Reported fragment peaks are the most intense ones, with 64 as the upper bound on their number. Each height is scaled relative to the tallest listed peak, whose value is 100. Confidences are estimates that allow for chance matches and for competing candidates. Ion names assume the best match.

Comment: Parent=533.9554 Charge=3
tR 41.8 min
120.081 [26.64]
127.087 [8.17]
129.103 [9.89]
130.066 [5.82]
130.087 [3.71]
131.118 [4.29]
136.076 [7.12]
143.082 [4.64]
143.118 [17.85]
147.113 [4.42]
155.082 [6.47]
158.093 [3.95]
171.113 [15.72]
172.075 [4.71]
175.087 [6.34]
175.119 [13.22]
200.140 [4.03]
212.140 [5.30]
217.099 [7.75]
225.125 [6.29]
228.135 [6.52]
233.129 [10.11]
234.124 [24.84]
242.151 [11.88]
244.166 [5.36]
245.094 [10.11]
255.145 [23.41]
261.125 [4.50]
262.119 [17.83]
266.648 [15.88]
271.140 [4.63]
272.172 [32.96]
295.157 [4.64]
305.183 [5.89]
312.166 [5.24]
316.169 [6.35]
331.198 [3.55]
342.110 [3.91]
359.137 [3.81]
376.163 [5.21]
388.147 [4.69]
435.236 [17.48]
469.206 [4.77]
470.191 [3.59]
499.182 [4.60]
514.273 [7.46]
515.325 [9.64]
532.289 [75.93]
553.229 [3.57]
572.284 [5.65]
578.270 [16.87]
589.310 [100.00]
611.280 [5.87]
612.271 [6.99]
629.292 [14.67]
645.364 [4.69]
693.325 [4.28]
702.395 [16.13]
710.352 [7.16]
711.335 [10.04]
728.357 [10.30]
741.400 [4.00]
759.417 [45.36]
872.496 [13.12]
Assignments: 175.119 y1+ +R | 272.172 y2+ +P | 435.236 y3+ +Y | 532.289 y4+ +P | 266.648 y4++ | 589.310 y5+ +G | 295.157 y5++ | 702.395 y6+ +L | 759.417 y7+ +G | 872.496 y8+ +L | 242.151 b2+ +LQ | 629.292 b6+ | 728.357 b7+ +V | 158.093 y1-NH3+ | 255.145 y2-NH3+ | 572.284 y5-NH3+ | 225.125 b2-NH3+ | 611.280 b6-H2O+ | 710.352 b7-H2O+ | 711.335 b7-NH3+ | 127.087 int(GP-CO) | 143.118 int(LG-CO) | 155.082 int(GP) | 171.113 int(LG) | 228.135 int(GLG) | 233.129 int(PY-CO) | 261.125 int(PY) | 271.140 int(NGV) | 388.147 int(SENG) | 136.076 Imm-Y
Matches:
#1 LQSENGVLGLGPYPR (confident, 99%)
Molecular formula: C71H114N20O22; Error: +1.7 ppm; Share of listed intensity explained: 68%; Protein: Succinyl-CoA:3-ketoacid coenzyme A transferase 1, mitochondrial (OXCT1, P55809); Position in protein: 341-355; Observed mass: 1598.844 Da; Order taken from the database: L1-Q2, S3-G6

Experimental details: The sample was obtained from Homo sapiens. Fragmented using HCD.